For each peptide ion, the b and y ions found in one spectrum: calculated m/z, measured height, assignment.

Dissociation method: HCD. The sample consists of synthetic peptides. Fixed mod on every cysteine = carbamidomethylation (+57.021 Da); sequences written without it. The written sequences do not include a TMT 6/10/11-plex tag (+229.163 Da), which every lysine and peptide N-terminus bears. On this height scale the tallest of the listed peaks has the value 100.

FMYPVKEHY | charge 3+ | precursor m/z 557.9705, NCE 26
182.081	3	y1
319.140	13	y2
377.239	1	b1
403.224	4	y4²⁺
448.183	5	y3
501.285	7	y6²⁺
508.279	9	b2
612.864	31	b6²⁺
671.342	23	b3
677.386	100	b7²⁺
745.915	10	b8²⁺
805.441	10	y4
867.464	3	b5
904.509	3	y5
1001.562	5	y6

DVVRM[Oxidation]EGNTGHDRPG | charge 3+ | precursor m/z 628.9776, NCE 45
173.092	74	y2
291.143	14	y5²⁺
319.654	3	y6²⁺
329.193	100	y3
345.197	85	b1
350.221	23	b4²⁺
370.178	2	y7²⁺
427.199	5	y8²⁺
444.266	89	b2
543.334	57	b3
581.279	15	y5
638.300	39	y6
652.827	3	b10²⁺
721.334	6	y13²⁺
739.348	33	y7
853.391	10	y8
910.413	29	y9
1039.455	14	y10

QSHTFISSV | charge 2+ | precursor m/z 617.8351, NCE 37
118.086	3	y1
205.118	10	y2
342.187	100	b4²⁺
358.229	6	b1
415.722	36	b5²⁺
445.261	11	b2
472.264	10	b6²⁺
515.780	3	b7²⁺
559.296	2	b8²⁺
582.320	21	b3
683.367	16	b4
830.436	10	b5
943.520	2	b6

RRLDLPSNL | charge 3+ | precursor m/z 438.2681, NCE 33
132.102	16	y1
246.145	3	y2
271.690	3	b2²⁺
328.232	1	b3²⁺
385.745	100	b4²⁺
430.230	2	y4
442.287	17	b5²⁺
490.814	4	b6²⁺
534.330	20	b7²⁺
591.351	43	b8²⁺
770.483	1	b4

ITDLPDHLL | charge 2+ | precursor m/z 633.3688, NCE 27
245.186	5	y2
343.254	2	b1
382.245	6	y3
511.279	100	b7²⁺
559.329	25	b3
567.821	59	b8²⁺
594.325	5	y5
672.413	11	b4
707.409	11	y6
884.493	21	b6
1021.552	5	b7

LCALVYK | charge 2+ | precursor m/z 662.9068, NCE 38
343.254	71	b1
376.276	70	y1
503.285	56	b2
539.339	100	y2
574.322	70	b3
638.407	54	y3
687.406	96	b4
751.492	23	y4
786.474	64	b5
822.529	22	y5
949.538	16	b6
982.559	33	y6

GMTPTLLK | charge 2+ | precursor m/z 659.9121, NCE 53
287.192	100	b1
376.276	27	y1
418.232	52	b2
489.360	10	y2
519.280	25	b3
602.444	3	y3
703.492	1	y4
717.380	6	b5
800.544	2	y5

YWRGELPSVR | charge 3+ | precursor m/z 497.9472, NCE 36
175.119	93	y1
229.640	24	y4²⁺
274.187	5	y2
286.182	1	y5²⁺
361.219	12	y3
368.211	22	b3²⁺
393.234	19	b1
396.721	4	b4²⁺
457.264	1	y8²⁺
458.272	100	y4
461.243	48	b5²⁺
517.785	43	b6²⁺
550.304	12	y9²⁺
566.311	11	b7²⁺
571.356	35	y5
579.313	16	b2
609.827	89	b8²⁺
659.361	26	b9²⁺
700.399	8	y6
757.420	43	y7
921.478	3	b5
1034.562	4	b6
1131.615	2	b7
1218.647	7	b8

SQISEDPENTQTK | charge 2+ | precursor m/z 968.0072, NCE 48
317.202	71	b1
376.276	31	y1
445.261	100	b2
477.323	22	y2
558.345	23	b3
605.382	9	y3
645.377	15	b4
706.430	5	y4
774.419	9	b5
820.473	3	y5
889.446	29	b6
1046.568	6	y7

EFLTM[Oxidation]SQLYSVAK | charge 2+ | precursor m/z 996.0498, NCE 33
359.213	88	b1
376.276	94	y1
447.313	100	y2
506.281	82	b2
546.381	33	y3
619.365	79	b3
633.413	75	y4
720.413	55	b4
796.477	64	y5
867.448	13	b5
909.561	33	y6
954.480	7	b6
1037.619	17	y7
1082.539	14	b7
1124.651	26	y8
1195.623	11	b8
1271.687	4	y9
1358.686	7	b9
1372.734	8	y10
1445.718	4	b10
1485.818	4	y11
1632.887	3	y12

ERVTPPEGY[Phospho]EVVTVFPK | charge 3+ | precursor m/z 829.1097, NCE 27
237.168	4	y2²⁺
310.702	8	y3²⁺
358.219	3	b4²⁺
359.213	1	b1
376.276	10	y1
410.760	1	y5²⁺
473.328	100	y2
519.793	11	b7²⁺
548.303	3	b8²⁺
614.382	2	b3
620.397	71	y3
669.818	5	b9²⁺
715.430	21	b4
719.465	21	y4
734.340	27	b10²⁺
783.874	60	b11²⁺
820.513	40	y5
833.408	68	b12²⁺
883.932	23	b13²⁺
885.949	22	y13²⁺
933.466	18	b14²⁺
1007.000	22	b15²⁺
1018.650	2	y7
1038.578	1	b7
1467.672	2	b10
1566.740	2	b11
1665.809	2	b12

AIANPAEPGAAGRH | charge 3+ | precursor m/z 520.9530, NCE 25
156.077	2	y1
333.178	100	y7²⁺
369.199	4	y3
397.699	3	y8²⁺
414.291	2	b2
440.236	12	y4
481.744	6	y10²⁺
485.328	4	b3
511.274	4	y5
568.295	10	y6
599.371	75	b4
665.348	81	y7
703.391	2	b13²⁺
767.461	10	b6
794.390	16	y8
865.427	1	y9
896.504	29	b7

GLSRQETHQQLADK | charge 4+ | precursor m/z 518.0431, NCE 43
287.192	4	b1
322.208	10	b4²⁺
376.276	89	y1
380.210	11	b8³⁺
400.276	7	b2
422.897	50	b9³⁺
450.759	32	b6²⁺
465.583	14	b10³⁺
491.303	62	y2
501.283	47	b7²⁺
503.277	1	b11³⁺
534.804	4	y7²⁺
562.340	87	y3
569.812	100	b8²⁺
633.841	39	b9²⁺
643.409	1	b4
675.424	24	y4
697.871	10	b10²⁺
803.482	4	y5
847.445	1	b13²⁺
900.510	2	b6
1001.558	5	b7
1138.617	2	b8